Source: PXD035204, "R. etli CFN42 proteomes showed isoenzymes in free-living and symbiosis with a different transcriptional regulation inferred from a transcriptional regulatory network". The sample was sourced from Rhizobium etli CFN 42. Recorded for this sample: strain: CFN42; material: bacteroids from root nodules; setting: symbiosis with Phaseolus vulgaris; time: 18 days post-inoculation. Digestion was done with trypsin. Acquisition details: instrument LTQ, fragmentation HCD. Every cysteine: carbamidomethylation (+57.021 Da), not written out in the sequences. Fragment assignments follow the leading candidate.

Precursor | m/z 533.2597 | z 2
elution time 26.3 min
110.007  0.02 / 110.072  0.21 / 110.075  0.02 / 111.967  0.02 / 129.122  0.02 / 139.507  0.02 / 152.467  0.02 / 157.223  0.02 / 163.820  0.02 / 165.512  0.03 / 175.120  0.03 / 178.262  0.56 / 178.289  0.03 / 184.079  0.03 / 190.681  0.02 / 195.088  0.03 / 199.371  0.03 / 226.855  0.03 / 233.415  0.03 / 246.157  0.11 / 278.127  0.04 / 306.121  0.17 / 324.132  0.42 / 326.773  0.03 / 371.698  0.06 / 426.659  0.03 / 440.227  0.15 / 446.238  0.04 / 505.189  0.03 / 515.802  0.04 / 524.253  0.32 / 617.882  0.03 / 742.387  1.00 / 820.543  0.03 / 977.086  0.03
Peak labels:
742.387,y7
324.132,b3
524.253,parent-H2O^2+
110.072,immonium H
306.121,b3-H2O
440.227,y8^2+
246.157,y2
371.698,y7^2+
446.238,y4
175.120,y1
195.088,int GH
What it could be:
#1 EGHPAQAEAR - 95%
Mods: none; Molecular formula: C43H68N16O16; Error: +4.6 ppm; Intensity explained: 68%; Bonds covered: 5 of 9; Protein: DNA polymerase III subunit alpha (dnaEch1, Q2K9R0); Species: Rhizobium etli; Neutral mass: 1064.505 Da; Order not shown by the fragments: E1-G2, P4-Q6, A7-E8